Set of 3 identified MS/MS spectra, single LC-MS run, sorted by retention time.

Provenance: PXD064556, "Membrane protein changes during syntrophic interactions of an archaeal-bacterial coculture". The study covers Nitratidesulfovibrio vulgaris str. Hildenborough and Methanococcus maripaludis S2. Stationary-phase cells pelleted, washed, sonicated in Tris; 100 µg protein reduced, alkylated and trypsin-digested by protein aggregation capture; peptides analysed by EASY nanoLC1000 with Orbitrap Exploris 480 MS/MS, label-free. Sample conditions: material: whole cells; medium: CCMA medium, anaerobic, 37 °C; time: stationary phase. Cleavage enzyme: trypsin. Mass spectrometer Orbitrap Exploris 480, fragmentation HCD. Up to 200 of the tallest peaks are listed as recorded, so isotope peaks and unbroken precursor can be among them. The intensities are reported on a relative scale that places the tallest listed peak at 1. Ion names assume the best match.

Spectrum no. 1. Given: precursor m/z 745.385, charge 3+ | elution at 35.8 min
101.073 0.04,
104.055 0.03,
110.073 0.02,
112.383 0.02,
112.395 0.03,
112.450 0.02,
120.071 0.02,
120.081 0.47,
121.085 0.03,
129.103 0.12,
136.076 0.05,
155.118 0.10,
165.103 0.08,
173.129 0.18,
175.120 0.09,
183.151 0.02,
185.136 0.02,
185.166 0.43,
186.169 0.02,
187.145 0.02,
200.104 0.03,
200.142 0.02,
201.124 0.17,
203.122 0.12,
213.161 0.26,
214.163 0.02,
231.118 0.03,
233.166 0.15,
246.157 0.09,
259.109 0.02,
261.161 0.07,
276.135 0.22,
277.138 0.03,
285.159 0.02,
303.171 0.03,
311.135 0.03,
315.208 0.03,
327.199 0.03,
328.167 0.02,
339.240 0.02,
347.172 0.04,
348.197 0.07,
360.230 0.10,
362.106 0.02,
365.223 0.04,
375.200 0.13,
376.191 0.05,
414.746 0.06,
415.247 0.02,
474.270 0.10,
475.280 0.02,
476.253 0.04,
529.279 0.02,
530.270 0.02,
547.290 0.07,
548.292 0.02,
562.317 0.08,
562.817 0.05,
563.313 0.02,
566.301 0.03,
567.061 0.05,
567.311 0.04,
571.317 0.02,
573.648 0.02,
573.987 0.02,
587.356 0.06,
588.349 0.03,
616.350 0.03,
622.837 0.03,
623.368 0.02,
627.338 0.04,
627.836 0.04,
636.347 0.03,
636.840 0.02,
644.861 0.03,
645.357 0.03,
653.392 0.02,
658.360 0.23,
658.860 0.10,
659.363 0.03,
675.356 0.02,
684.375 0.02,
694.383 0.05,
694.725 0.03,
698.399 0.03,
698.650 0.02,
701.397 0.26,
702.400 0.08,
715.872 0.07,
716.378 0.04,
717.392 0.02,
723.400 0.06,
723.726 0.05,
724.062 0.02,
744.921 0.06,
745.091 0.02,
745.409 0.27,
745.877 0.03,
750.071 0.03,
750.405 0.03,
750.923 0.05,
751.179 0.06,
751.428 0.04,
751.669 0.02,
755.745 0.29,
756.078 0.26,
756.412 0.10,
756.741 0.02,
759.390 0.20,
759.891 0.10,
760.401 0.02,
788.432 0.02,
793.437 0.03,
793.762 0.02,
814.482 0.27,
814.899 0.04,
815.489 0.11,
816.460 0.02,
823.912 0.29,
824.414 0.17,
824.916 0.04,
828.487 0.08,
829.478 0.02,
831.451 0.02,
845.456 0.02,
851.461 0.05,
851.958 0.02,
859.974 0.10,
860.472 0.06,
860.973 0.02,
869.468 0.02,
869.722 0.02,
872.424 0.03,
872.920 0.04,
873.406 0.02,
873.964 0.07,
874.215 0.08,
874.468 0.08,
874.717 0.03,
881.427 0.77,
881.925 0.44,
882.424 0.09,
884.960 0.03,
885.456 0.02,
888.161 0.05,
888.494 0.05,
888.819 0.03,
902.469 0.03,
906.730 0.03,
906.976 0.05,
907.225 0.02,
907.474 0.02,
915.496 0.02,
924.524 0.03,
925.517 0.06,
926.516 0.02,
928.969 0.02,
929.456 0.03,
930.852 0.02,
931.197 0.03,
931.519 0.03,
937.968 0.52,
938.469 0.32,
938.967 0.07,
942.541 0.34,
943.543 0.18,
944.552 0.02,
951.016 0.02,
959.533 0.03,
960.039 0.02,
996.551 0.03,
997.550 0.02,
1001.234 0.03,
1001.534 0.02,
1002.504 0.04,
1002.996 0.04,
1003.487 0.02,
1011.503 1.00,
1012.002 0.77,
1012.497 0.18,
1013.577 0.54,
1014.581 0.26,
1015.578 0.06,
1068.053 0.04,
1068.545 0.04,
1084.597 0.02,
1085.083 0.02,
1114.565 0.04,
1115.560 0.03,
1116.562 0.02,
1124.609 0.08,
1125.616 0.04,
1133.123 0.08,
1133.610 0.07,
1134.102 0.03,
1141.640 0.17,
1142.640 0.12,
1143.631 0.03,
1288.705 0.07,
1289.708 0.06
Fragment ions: 175.120: y1; 828.487: y7; 414.746: y7²⁺; 566.301: y10²⁺; 622.837: y11²⁺; 658.360: y12²⁺; 715.872: y13²⁺; 759.390: y14²⁺; 823.912: y15²⁺; 881.427: y16²⁺; 937.968: y17²⁺; 1011.503: y18²⁺; 1068.053: y19²⁺; 213.161: b2; 360.230: b3; 717.392: b6; 1114.565: y10-NH3; 872.424: y16-H2O²⁺; 872.920: y16-NH3²⁺; 928.969: y17-H2O²⁺; 929.456: y17-NH3²⁺; 1002.504: y18-H2O²⁺; 185.166: a2; 200.104: internal-AQ; 233.166: internal-IF-CO; 261.161: internal-IF; 376.191: internal-FLD; 101.073: imm(Q); 120.081: imm(F); 121.085: imm(F) iso1; 186.169: a2 iso1; 214.163: b2 iso1; 415.247: y7²⁺ iso1; 658.860: y12²⁺ iso1; 659.363: y12²⁺ iso2; 716.378: y13²⁺ iso1; 759.891: y14²⁺ iso1; 824.414: y15²⁺ iso1; 824.916: y15²⁺ iso2; 881.925: y16²⁺ iso1; 882.424: y16²⁺ iso2; 938.469: y17²⁺ iso1; 938.967: y17²⁺ iso2; 1012.002: y18²⁺ iso1; 1012.497: y18²⁺ iso2; 1115.560: y10-NH3 iso1; 1116.562: y10-NH3 iso2
Proposed peptide: VIFLDESDALTSDAQNALRR (90%)
Likely also present: SLFQAQLNLVEAR (2+, m/z 744.92): 201.124: b2; 246.157: y2; 375.200: y3; 474.270: y4; 476.253: b4; 547.290: b5; 587.356: y5; 701.397: y6; 788.432: b7; 814.482: y7; 942.541: y8; 1013.577: y9; 1141.640: y10; 1288.705: y11

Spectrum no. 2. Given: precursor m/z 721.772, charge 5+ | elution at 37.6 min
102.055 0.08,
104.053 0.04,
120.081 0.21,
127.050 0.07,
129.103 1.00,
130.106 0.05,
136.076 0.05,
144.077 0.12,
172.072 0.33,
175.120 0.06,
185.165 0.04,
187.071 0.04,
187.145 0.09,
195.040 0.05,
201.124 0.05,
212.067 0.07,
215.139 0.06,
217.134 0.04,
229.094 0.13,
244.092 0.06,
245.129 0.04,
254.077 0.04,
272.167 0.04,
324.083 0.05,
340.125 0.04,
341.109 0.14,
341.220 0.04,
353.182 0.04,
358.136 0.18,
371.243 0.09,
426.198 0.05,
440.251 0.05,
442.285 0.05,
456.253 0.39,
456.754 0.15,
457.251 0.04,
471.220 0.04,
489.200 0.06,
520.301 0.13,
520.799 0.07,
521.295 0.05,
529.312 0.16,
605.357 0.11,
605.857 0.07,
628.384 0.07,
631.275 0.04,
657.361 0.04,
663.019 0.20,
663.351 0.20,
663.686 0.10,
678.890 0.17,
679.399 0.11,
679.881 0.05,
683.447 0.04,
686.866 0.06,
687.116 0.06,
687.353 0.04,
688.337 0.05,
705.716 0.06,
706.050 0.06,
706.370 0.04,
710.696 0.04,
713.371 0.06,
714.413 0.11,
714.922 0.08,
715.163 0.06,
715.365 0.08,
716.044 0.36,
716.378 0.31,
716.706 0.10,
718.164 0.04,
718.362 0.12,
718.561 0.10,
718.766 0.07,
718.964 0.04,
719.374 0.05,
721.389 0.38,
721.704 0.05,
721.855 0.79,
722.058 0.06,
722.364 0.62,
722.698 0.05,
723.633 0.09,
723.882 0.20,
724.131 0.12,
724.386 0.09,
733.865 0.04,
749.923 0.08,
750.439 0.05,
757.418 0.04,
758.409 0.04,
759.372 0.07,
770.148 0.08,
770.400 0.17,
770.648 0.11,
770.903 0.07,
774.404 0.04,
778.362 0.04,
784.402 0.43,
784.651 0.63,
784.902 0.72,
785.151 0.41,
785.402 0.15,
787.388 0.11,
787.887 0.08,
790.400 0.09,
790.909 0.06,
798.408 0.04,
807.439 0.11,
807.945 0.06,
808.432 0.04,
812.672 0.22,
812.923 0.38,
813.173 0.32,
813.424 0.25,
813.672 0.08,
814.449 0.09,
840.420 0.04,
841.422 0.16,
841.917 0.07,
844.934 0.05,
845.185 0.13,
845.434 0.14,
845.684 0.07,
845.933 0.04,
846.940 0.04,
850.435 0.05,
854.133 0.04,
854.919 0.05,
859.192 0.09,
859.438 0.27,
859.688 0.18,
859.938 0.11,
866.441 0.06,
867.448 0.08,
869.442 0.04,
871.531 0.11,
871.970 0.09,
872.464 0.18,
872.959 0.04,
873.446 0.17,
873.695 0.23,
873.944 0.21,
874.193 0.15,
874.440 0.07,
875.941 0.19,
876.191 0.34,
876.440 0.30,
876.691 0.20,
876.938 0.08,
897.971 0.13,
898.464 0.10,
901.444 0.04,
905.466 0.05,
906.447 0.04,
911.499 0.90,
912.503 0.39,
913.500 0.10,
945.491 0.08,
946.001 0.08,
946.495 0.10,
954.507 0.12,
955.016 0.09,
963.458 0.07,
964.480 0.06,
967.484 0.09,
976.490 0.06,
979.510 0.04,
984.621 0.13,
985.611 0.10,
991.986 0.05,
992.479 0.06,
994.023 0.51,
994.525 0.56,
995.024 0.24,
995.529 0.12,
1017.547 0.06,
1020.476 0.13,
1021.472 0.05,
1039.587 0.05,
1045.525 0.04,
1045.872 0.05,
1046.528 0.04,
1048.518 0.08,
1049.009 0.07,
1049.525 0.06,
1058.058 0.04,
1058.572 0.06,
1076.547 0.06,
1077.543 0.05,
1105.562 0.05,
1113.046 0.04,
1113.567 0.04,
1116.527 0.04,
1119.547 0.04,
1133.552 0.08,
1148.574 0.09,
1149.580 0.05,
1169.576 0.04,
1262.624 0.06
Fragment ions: 175.120: y1; 371.243: y3; 442.285: y4; 529.312: y5; 628.384: y6; 757.418: y7; 814.449: y8; 911.499: y9; 456.253: y9²⁺; 1039.587: y10; 520.301: y10²⁺; 605.357: y12²⁺; 678.890: y13²⁺; 714.413: y14²⁺; 749.923: y15²⁺; 807.439: y16²⁺; 871.970: y17²⁺; 945.491: y18²⁺; 994.023: y19²⁺; 663.019: y19³⁺; 1058.058: y20²⁺; 705.716: y20³⁺; 172.072: b2; 229.094: b3; 358.136: b4; 471.220: b5; 212.067: b3-NH3; 340.125: b4-H2O; 341.109: b4-NH3; 1116.527: b21-NH3²⁺; 144.077: a2; 718.164: prec-H2O⁵⁺; 718.362: prec-NH3⁵⁺; 244.092: internal-GGE; 489.200: internal-PFED; 631.275: internal-PFEDAA; 102.055: imm(E); 104.053: imm(M); 120.081: imm(F); 456.754: y9²⁺ iso1; 520.799: y10²⁺ iso1; 605.857: y12²⁺ iso1; 663.351: y19³⁺ iso1; 663.686: y19³⁺ iso2; 706.050: y20³⁺ iso1; 718.561: prec-NH3⁵⁺ iso1; 718.766: prec-NH3⁵⁺ iso2; 718.964: prec-NH3⁵⁺ iso3; 807.945: y16²⁺ iso1; 872.464: y17²⁺ iso1; 872.959: y17²⁺ iso2; 912.503: y9 iso1; 913.500: y9 iso2; 946.001: y18²⁺ iso1; 946.495: y18²⁺ iso2; 994.525: y19²⁺ iso1; 995.024: y19²⁺ iso2; 995.529: y19²⁺ iso3
Proposed peptide: NGGELGWFGRGEMVKPFEDAAFGLKPGEVSAPVR (99%)

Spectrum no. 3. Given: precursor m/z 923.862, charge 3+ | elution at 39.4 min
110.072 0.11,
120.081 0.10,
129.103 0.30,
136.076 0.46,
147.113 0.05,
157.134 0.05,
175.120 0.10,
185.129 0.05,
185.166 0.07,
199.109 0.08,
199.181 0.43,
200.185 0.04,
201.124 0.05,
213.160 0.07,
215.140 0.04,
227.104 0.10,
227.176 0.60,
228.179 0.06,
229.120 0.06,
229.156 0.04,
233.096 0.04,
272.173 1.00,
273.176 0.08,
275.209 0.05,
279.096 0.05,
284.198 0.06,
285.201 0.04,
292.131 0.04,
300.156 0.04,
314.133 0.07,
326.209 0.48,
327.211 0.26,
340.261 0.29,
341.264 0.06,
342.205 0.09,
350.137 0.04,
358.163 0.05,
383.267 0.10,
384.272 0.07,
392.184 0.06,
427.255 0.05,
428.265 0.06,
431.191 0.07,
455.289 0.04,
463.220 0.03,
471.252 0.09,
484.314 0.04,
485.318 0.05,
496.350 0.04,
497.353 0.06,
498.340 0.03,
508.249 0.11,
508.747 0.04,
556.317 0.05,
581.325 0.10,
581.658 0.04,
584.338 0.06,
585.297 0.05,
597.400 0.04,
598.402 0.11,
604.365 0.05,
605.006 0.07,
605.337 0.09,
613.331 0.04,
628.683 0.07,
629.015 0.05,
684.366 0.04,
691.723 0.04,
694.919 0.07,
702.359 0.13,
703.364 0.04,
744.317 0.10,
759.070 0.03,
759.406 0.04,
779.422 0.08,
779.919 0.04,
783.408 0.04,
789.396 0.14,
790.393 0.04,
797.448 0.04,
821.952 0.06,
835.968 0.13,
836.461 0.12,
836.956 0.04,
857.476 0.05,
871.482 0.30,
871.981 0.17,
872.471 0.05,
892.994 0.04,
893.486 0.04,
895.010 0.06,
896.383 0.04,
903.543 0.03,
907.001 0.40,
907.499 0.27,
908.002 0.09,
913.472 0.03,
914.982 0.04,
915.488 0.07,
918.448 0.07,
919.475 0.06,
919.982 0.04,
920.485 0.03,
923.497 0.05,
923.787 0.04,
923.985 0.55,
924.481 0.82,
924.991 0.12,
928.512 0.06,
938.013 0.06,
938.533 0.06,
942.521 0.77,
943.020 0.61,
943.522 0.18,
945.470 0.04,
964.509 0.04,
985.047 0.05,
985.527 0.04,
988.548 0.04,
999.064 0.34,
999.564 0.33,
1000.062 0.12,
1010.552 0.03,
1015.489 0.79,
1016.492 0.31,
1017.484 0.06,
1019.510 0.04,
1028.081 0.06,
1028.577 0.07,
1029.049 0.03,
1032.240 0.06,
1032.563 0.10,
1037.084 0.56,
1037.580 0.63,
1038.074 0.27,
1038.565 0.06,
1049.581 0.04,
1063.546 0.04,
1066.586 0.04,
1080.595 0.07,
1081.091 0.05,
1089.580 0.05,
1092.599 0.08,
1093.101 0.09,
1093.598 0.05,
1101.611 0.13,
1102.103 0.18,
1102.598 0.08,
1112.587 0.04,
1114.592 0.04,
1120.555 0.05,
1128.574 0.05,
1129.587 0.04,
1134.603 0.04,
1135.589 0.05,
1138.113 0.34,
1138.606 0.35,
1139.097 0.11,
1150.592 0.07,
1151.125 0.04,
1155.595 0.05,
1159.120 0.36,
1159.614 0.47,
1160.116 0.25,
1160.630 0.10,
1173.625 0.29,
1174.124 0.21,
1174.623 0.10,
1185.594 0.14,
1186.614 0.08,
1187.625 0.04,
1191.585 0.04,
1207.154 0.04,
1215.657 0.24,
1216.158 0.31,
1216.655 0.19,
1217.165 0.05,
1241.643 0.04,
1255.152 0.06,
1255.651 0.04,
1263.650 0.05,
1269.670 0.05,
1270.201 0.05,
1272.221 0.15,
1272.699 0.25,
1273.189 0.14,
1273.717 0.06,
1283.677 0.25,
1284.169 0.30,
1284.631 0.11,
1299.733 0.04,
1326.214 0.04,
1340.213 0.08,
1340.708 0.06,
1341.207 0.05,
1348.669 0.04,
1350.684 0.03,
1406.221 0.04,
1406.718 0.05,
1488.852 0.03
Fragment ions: 147.113: y1; 275.209: y2; 604.365: y5; 903.543: y8; 1488.852: y13; 988.548: y18²⁺; 1037.084: y19²⁺; 1101.611: y20²⁺; 1159.120: y21²⁺; 1215.657: y22²⁺; 227.176: b2; 340.261: b3; 129.103: y1-H2O; 1028.081: y19-H2O²⁺; 1092.599: y20-H2O²⁺; 1150.592: y21-NH3²⁺; 1207.154: y22-NH3²⁺; 199.181: a2; 300.156: internal-ALD; 342.205: internal-LLD; 358.163: internal-LDE; 455.289: internal-LLLD; 200.185: a2 iso1; 228.179: b2 iso1; 341.264: b3 iso1; 1028.577: y19-H2O²⁺ iso1; 1037.580: y19²⁺ iso1; 1038.074: y19²⁺ iso2; 1093.101: y20-H2O²⁺ iso1; 1093.598: y20-H2O²⁺ iso2; 1159.614: y21²⁺ iso1; 1160.116: y21²⁺ iso2; 1216.158: y22²⁺ iso1; 1216.655: y22²⁺ iso2; 1217.165: y22²⁺ iso3
Proposed peptide: ILLLDEPTSALDTNIKESVISELKK (90%)
Likely also present: VLLFEGRPHHLGGSGLAAALYDAYGLPESPAFDPR (4+, m/z 924.23): 175.120: y1; 213.160: b2; 272.173: y2; 702.359: y6; 789.396: y7; 1015.489: y9; 1128.574: y10; 1185.594: y11; 1299.733: b11